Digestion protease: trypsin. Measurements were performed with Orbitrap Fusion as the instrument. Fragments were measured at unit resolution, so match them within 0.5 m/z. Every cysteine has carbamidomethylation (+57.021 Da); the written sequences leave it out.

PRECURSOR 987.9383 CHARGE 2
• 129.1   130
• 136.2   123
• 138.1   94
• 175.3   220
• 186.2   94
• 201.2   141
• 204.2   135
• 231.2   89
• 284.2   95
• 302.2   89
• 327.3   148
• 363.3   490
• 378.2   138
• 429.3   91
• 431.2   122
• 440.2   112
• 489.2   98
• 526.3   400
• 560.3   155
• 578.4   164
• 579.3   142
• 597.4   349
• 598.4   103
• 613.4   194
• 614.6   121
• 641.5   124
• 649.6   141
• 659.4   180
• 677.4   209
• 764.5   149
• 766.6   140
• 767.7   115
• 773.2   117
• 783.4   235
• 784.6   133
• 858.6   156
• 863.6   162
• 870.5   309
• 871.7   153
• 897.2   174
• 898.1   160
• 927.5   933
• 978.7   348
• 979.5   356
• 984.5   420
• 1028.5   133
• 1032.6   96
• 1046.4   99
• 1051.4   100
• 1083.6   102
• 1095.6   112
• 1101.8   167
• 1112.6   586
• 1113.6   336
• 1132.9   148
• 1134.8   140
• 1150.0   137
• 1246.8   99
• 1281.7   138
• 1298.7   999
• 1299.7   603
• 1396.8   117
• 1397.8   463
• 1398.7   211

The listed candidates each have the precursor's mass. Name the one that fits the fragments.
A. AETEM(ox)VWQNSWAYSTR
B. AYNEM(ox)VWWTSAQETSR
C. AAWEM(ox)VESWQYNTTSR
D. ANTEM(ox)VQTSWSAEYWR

A. Matching the b and y ions to the spectrum gives 18 for A, 4 for B, 4 for C and 3 for D.

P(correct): 99%
Labelled peaks: 136.2 = imm Y | 175.3 = y1 | 201.2 = b2 | 284.2 = b3-H2O | 302.2 = b3 | 363.3 = y3 | 431.2 = b4 | 526.3 = y4 | 560.3 = b5-H2O | 578.4 = b5 | 597.4 = y5 | 598.4 = y5 isotope | 659.4 = b6-H2O | 677.4 = b6 | 773.2 = y12²⁺ | 783.4 = y6 | 784.6 = y6 isotope | 863.6 = b7 | 870.5 = y7 | 871.7 = y7 isotope | 978.7 = p-H2O²⁺ | 984.5 = y8 | 1112.6 = y9 | 1113.6 = y9 isotope | 1281.7 = y10-NH3 | 1298.7 = y10 | 1299.7 = y10 isotope | 1397.8 = y11 | 1398.7 = y11 isotope